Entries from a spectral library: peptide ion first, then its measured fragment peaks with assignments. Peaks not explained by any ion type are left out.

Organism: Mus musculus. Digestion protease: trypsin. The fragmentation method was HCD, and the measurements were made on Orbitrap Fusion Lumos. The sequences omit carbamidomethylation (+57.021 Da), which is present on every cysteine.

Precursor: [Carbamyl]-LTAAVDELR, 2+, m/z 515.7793
'129.102','40' a1
'157.097','35' b1
'173.091','6' internal TA
'175.118','11' y1
'240.134','48' b2-H2O
'244.130','8' internal TAA
'258.144','23' b2
'288.204','22' y2
'311.171','33' b3-H2O
'329.182','28' b3
'400.221','11' b4
'417.244','20' y3
'532.274','43' y4
'631.340','55' y5
'702.377','100' y6
'773.416','83' y7
'874.464','65' y8
Match confidence: good, 90%

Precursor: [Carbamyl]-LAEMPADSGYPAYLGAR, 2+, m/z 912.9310
'129.102','5' a1
'157.097','11' b1
'169.097','4' internal PA
'201.087','15' internal AE
'228.133','37' b2
'284.124','6' internal PAD
'303.178','5' y3
'357.176','48' b3
'371.157','8' internal PADS
'669.328','15' y13²⁺
'747.419','34' y7
'910.475','7' y8
'967.497','14' y9
'1054.536','18' y10
'1169.560','12' y11
'1337.646','100' y13
'1468.692','8' y14
Match confidence: good, 85%

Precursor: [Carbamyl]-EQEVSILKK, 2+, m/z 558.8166
'129.102','74' y1-H2O
'145.061','34' a1
'147.113','44' y1
'173.056','43' b1
'273.119','53' a2
'275.207','37' y2
'300.195','22' internal VSI
'301.114','27' b2
'388.293','35' y3
'430.156','33' b3
'463.786','46' y8-H2O²⁺
'464.282','72' y8-NH3²⁺
'501.376','21' y4
'550.302','46' p-NH3²⁺
'588.409','99' y5
'687.477','91' y6
'816.522','100' y7
'944.579','47' y8
Match confidence: good, 90%

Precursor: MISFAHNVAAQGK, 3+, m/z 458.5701
'120.081','9' Imm-F
'129.102','34' y1-H2O
'130.086','8' y1-NH3
'147.113','21' y1
'186.124','9' y2-H2O
'187.106','6' y2-NH3
'204.134','21' y2
'217.137','100' a2
'245.132','10' b2
'315.166','11' y3-NH3
'403.230','10' y4
'412.724','27' y8²⁺
'448.245','12' y9²⁺
'474.266','20' y5
'565.292','39' y11²⁺
'573.336','10' y6
'621.829','21' y12²⁺
'687.375','24' y7
'824.435','11' y8
'895.481','10' y9
Match confidence: firm, 99%